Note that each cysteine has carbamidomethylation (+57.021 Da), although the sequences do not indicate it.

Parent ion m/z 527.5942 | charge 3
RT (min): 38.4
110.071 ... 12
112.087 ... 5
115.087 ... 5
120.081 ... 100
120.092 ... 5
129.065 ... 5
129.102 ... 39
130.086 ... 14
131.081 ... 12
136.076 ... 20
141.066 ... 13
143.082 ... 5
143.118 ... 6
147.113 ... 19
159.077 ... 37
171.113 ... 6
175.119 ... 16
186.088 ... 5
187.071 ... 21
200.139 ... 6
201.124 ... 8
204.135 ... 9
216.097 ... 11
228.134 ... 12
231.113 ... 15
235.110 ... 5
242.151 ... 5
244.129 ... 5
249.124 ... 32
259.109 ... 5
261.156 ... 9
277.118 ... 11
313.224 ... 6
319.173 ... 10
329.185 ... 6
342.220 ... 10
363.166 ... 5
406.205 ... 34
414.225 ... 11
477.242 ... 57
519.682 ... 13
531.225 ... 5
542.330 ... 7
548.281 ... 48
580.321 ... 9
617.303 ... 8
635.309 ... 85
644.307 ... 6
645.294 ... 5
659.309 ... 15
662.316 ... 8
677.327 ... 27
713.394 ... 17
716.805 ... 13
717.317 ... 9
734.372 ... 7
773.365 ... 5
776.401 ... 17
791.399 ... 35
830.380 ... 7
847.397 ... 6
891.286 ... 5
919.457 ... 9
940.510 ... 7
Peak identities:
175.119 y1
319.173 y3
406.205 y4
477.242 y5
548.281 y6
635.309 y7
734.372 y8
791.399 y9
919.457 y10
187.071 b2
662.316 b6
847.397 b8
617.303 y7-H2O
531.225 b5-H2O
644.307 b6-H2O
645.294 b6-NH3
159.077 a2
115.087 int. AA-CO
143.082 int. AA
186.088 int. QG
200.139 int. NL-CO
216.097 int. TN
228.134 int. NL
231.113 int. FT-H2O
242.151 int. LQ
244.129 int. GVS
249.124 int. FT
259.109 int. EF-H2O
277.118 int. EF
363.166 int. FTN
112.087 imm(R-NH3)
120.081 imm(F)
Assignment: GEFTNLQGVSAASSGR
ID confidence: 99%
Modified residues: none
Calculated monoisotopic mass: 1579.7590 Da
Explained intensity: 63%
Bond coverage: 10 of 15
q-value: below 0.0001
Measured neutral mass: 1579.761 Da

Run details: The study's record names Homo sapiens and Mus musculus. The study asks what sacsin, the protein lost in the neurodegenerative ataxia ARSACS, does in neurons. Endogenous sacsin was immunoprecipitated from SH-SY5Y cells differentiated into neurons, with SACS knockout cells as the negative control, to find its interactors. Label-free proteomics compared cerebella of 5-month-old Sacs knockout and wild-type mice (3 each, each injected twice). Experimental condition: strain: C57BL/6; material: cerebellum; genotype: wild type; extract: whole tissue lysate (8 M urea); method: Orbitrap Exploris 480. The peptides come from proteins digested with trypsin. The technique used to fragment the peptides was HCD.